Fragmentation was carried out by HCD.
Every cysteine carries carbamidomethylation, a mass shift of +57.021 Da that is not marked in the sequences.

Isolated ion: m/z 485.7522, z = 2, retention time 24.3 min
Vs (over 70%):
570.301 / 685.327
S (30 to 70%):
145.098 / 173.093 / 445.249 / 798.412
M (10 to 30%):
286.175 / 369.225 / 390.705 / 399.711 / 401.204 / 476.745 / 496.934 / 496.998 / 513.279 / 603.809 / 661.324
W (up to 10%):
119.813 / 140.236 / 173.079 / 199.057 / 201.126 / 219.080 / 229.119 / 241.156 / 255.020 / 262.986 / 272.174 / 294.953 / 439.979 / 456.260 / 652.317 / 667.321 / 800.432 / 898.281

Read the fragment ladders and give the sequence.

The precursor at m/z 485.7522, charge 2+, has a neutral mass of 969.490 Da.

The y ladder begins at 19.018 (water plus a proton) and is read from the C-terminus:
y2 272.174: +253.156 = possibly P + R (order not shown)
y3 369.225: +97.051 = P
y4 456.260: +87.035 = S
y5 513.279: +57.019 = G
y6 570.301: +57.022 = G
y7 685.327: +115.026 = D
y8 798.412: +113.085 = L/I
What is left from the last y ion to MH+: 172.09 = possibly A + T (order not shown)

b ions in order from the N-terminus, measured from a proton (1.007):
b2 173.093: +172.086 = possibly A + T (order not shown)
b3 286.175: +113.082 = L/I
b4 401.204: +115.029 = D

These steps get as far as <172.086>LDGGSP<253.156>, leaving the gaps open. L is written for L/I.

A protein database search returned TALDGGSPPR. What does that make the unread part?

172.086 Da is TA, whose residues add up to 172.085.
253.156 Da is PR, whose residues add up to 253.154.
The whole peptide comes to 969.488 Da, against 969.490 measured.

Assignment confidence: confident
Interpreted peaks:
* 272.17 = y2
* 369.23 = y3
* 456.26 = y4
* 513.28 = y5
* 570.30 = y6
* 685.33 = y7
* 798.41 = y8
* 399.71 = y8++
* 173.09 = b2
* 286.18 = b3
* 401.20 = b4
* 667.32 = y7-H2O
* 390.71 = y8-H2O++
* 145.10 = a2
* 476.75 = p-H2O++
* 201.13 = internal-LD-CO
* 229.12 = internal-LD